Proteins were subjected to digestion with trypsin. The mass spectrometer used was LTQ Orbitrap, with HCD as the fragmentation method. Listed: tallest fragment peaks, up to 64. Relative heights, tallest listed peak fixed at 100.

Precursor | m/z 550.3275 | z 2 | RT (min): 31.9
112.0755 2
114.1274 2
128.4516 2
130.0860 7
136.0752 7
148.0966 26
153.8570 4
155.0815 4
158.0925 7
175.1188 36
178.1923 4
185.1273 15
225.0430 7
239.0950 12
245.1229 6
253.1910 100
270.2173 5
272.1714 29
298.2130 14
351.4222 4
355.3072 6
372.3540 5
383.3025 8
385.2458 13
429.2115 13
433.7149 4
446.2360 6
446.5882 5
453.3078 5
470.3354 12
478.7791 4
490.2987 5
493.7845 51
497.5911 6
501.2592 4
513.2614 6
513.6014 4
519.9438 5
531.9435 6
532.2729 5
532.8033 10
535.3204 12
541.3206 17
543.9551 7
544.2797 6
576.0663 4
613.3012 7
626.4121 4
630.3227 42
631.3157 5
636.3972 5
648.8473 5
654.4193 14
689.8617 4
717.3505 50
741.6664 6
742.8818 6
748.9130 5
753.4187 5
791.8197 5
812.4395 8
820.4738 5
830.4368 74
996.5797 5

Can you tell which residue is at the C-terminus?
R = arginine.

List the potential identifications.
LK(me2)LSPSPSSR
Reliability: 0.90

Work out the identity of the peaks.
{"y1-NH3": 158.09, "y1": 175.12, "y2-NH3": 245.12, "b2-NH3": 253.19, "b2": 270.22, "a3": 355.31, "b3": 383.30, "y4-NH3": 429.21, "y4": 446.24, "b4-NH3": 453.31, "b4": 470.34, "y9++": 493.78, "prec-H2O++": 541.32, "y6-NH3": 613.30, "y6": 630.32, "b6": 654.42, "y7": 717.35, "y8": 830.44}